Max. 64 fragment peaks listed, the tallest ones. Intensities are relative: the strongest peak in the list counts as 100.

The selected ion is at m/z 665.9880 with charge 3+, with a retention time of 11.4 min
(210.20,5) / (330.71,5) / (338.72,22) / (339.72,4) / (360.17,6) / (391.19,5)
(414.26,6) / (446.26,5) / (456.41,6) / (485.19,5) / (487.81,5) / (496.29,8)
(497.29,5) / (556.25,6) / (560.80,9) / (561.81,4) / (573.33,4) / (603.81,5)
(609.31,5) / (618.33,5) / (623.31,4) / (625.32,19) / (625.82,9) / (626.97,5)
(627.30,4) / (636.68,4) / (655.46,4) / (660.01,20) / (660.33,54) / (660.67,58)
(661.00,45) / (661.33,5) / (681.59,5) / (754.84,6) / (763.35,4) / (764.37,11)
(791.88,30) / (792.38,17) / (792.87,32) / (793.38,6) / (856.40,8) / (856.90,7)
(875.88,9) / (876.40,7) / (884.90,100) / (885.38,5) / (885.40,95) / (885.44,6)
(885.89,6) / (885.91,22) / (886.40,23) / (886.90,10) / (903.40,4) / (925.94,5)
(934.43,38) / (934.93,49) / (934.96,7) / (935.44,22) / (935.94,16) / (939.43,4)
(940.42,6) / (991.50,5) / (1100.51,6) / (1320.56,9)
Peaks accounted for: y5++ (338.72) | y8 (991.50) | y8++ (496.29) | y9++ (560.80) | y10++ (625.32) | y12++ (763.35) | y13++ (791.88) | y14++ (856.40) | y15++ (884.90) | y16++ (934.93) | b4 (414.26) | b6 (618.33) | b8 (876.40) | b12 (1320.56) | b12++ (661.00) | y15-H2O++ (875.88) | b2-H2O (210.20) | precursor-H2O+++ (660.33)
Proposed peptide: KVGEGFEEETVDGRKC[Carbamidomethyl]R
Assignment confidence: secure, 99%
Other contenders: n/a
Molecular formula: C82H134N26O30S
Calculated monoisotopic mass: 1994.9480 Da
Explained intensity: 42%
Bonds covered: 10 of 16
Protein's organism: Homo sapiens
Measured neutral mass: 1994.942 Da
Order not fixed by the main ion series: T10-D12, G13-R17

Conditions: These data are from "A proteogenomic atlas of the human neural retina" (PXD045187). Biological source: Homo sapiens. Proteogenomic atlas of the healthy human neural retina, combining long-read RNA sequencing, whole-genome sequencing and shotgun proteomics to find novel transcript and protein isoforms. Neural retina from three donors without visual impairment was digested with several proteases to maximise coverage and searched against a custom database of predicted novel open reading frames. Conditions of this sample: material: neural retina; clinical group: healthy (no visual impairment). Protein cleavage by chymotrypsin. The instrument in this experiment was timsTOF Pro 2. Fragment masses are of low resolution, good to about 0.5 m/z.